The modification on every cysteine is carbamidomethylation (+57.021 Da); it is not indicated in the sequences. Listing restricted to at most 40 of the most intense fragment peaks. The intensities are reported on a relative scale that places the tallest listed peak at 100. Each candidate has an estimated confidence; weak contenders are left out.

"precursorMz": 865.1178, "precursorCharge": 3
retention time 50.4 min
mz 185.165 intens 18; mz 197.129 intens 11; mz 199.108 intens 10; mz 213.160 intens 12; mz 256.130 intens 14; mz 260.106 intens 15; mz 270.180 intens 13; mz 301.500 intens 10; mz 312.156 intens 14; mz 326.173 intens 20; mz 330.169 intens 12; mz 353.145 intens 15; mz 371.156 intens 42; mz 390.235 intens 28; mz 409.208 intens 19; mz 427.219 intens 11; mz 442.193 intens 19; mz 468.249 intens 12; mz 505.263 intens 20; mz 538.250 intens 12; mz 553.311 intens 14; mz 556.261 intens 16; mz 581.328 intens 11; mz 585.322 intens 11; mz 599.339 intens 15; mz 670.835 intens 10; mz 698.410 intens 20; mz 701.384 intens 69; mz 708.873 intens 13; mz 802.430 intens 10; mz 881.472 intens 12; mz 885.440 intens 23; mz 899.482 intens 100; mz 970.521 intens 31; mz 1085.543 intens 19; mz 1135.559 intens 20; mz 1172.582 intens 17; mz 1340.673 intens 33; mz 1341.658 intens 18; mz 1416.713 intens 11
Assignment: LVGVSELPVETEPASDAPTPVDGSVK - confident
Modified residues: none; Molecular formula: C113H185N27O42; Mass error: +5.6 ppm; Explained intensity: 74%; Cleavages seen: 13 of 25; Measured neutral mass: 2592.332 Da
Fragment ions: y9 (899.482), y7 (701.384), int(PASD) (371.156), y14 (1340.673), y10 (970.521), y4 (390.235), int(PVE) (326.173), y5 (505.263), b7 (698.410), y11 (1085.543), int(PASDA) (442.193), a2 (185.165), y12 (1172.582), int(PVETE) (556.261), int(PAS) (256.130), int(PVD) (312.156), b3 (270.180), b2 (213.160), int(SEL) (330.169), y9-H2O (881.472), int(PV) (197.129), b6 (585.322), int(SELP) (427.219), y8 (802.430), int(PT) (199.108), y14^2+ (670.835)

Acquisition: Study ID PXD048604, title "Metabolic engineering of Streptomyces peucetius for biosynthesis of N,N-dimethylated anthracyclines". Sample origin: Streptomyces peucetius subsp. caesius. The peptides result from digestion with trypsin. Instrument = Q Exactive HF; fragmentation = HCD.